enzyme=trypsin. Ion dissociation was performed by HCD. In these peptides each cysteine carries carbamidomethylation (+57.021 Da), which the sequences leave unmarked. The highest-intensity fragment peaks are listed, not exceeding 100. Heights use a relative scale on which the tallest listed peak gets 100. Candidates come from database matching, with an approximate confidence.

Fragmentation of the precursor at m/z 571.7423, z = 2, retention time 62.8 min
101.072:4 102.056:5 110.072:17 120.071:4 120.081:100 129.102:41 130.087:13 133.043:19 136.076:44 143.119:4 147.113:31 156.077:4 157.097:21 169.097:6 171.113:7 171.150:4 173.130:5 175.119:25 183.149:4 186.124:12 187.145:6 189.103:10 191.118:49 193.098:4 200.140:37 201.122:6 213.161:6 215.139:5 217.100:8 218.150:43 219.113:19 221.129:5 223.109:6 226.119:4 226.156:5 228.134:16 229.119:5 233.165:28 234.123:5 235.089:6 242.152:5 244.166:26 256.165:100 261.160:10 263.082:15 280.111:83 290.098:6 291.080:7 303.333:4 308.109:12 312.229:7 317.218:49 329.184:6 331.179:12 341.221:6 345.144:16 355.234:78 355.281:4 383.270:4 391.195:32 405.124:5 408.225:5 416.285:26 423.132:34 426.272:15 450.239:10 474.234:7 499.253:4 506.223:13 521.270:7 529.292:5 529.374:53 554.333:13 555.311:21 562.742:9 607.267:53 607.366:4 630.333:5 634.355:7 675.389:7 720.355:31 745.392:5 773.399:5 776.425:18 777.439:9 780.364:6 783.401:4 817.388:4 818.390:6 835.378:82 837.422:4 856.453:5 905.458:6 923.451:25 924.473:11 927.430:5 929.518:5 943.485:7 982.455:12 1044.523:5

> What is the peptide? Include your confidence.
{"CFDITDSER": 0.99}

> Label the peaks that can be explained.
175.119 y1 +R, 391.195 y3 +SE, 506.223 y4 +D, 607.267 y5 +T, 720.355 y6 +I, 835.378 y7 +D, 982.455 y8 +F, 308.109 b2 +CF, 423.132 b3 +D, 290.098 b2-H2O, 405.124 b3-H2O, 133.043 a1, 280.111 a2, 562.742 prec-H2O++, 102.056 Imm-E, 120.081 Imm-F

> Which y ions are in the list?
y1, y3, y4, y5, y6, y7 and y8.